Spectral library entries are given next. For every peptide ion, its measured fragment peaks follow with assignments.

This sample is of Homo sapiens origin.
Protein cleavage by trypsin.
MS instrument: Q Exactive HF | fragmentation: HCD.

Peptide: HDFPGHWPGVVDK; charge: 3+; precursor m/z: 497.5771
120.08:0.22 [immonium F]
129.10:0.33 [y1-H2O]
130.09:0.21 [y1-NH3]
136.08:0.49
147.11:0.34 [y1]
155.08:0.11
159.09:0.81 [immonium W]
165.05:0.17
175.12:0.15
183.07:0.16
187.14:1.00
215.14:0.18
239.06:0.19
248.16:0.13
251.15:0.35
253.09:0.26 [b2]
254.15:0.35 [internal-PGV]
255.05:0.12
257.07:0.18
262.14:0.28 [y2]
267.05:0.16
269.09:0.12
271.03:0.12
297.06:0.31
332.15:0.12
346.15:0.24 [b6^2+]
353.22:0.13 [internal-PGVV]
361.21:0.14 [y3]
382.15:0.13 [b3-H2O]
400.16:0.13 [b3]
426.12:0.26
468.24:0.13 [internal-PGVVD]
480.29:0.18
554.23:0.31 [b5]
614.35:0.49 [y6]
617.32:0.14
663.30:0.13 [a6]
691.29:0.25 [b6]
780.39:0.26
782.36:0.35
Estimated confidence: firm, 99%